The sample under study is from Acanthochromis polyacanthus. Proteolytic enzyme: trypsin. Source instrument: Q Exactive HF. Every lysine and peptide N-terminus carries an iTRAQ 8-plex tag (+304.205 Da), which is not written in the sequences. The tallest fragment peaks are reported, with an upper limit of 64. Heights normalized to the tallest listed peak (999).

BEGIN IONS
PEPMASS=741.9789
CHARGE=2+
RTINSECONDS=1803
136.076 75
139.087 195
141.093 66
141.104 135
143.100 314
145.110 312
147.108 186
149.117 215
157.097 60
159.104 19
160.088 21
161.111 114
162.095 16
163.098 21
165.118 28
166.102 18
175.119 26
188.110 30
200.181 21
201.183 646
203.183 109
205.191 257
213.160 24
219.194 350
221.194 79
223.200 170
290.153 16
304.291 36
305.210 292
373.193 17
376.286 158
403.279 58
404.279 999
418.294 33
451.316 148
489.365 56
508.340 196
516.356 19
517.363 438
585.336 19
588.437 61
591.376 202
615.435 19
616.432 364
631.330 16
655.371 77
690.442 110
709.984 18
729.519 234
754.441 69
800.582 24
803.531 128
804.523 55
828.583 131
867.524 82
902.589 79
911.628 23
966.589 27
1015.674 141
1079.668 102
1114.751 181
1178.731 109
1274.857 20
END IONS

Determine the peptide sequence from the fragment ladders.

Neutral precursor mass: 1481.943 Da, from m/z 741.9789 at charge 2+.

y-ion series, C-terminus onward, starting at 19.018 (water plus a proton):
y1 451.316: +432.298 = K(+304.21)
y2 508.340: +57.024 = G
y3 655.371: +147.031 = M(+15.99)
y4 754.441: +99.070 = V
y5 867.524: +113.083 = L/I
y6 966.589: +99.065 = V
y7 1079.668: +113.079 = L/I
End of the y ladder to MH+: 403.28 = V with the terminal +304.21

b ions in order from the N-terminus, measured from a proton (1.007):
b1 404.279: +403.272 = V with the terminal +304.21
b2 517.363: +113.084 = L/I
b3 616.432: +99.069 = V
b4 729.519: +113.087 = L/I
b5 828.583: +99.064 = V
From the last b ion to the whole peptide (MH+, less water): 636.36 = an unresolved gap

For the matched peptide, VLVLVM[Oxidation]GK, the calculated mass is 1481.946 Da. Note that the steps do not separate L from I.

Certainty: 99%
Peak annotations: 404.279 = b1 | 517.363 = b2 | 616.432 = b3 | 305.210 = intact tag | 729.519 = b4 | 591.376 = y3-CH4SO | 508.340 = y2 | 376.286 = a1 | 451.316 = y1 | 1015.674 = y7-CH4SO | 828.583 = b5 | 803.531 = y5-CH4SO | 690.442 = y4-CH4SO | 1079.668 = y7 | 867.524 = y5 | 902.589 = y6-CH4SO | 655.371 = y3 | 754.441 = y4 | 588.437 = a3 | 489.365 = a2 | 966.589 = y6 | 709.984 = precursor-CH4SO++